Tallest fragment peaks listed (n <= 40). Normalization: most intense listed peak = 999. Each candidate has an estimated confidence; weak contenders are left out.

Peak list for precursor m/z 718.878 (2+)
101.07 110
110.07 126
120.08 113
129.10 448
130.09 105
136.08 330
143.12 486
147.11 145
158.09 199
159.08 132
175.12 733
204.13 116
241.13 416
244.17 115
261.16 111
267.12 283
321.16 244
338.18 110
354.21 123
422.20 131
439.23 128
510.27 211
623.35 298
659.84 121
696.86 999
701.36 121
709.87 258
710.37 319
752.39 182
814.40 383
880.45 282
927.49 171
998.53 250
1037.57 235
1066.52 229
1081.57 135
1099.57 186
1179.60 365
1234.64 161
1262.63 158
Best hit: TRLE[Carbamidomethyl]QEIATYR
Estimated probability: 0.90
Modified residues: carbamidomethylation on E4 | Elemental formula: C61H101N19O21 | Theoretical neutral mass: 1435.7419 Da | Bond coverage: 9 of 10 | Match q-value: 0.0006 | Order not fixed by the main ion series: T1-R2
Marked peaks:
imm. Q	101.07
imm. Y	136.08
y_1-NH3	158.09
y_1	175.12
b_2-NH3	241.13
y_2-NH3	321.16
y_2	338.18
b_3-NH3	354.21
y_3-NH3	422.20
y_3	439.23
y_4	510.27
y_5	623.35
y_10-NH3^2+	659.84
precursor-H2O^2+	709.87
precursor-NH3^2+	710.37
y_6	752.39
b_6	814.40
y_7	880.45
b_7	927.49
b_8	998.53
y_8	1066.52
b_9-H2O	1081.57
b_9	1099.57
y_9	1179.60
a_10	1234.64
b_10	1262.63

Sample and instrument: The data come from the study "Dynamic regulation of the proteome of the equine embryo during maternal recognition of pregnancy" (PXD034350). Sample source (organism): Equus caballus. Experimental condition: material: embryo (conceptus). The digest was prepared with trypsin. Spectra from Q Exactive HF, fragmentation method HCD.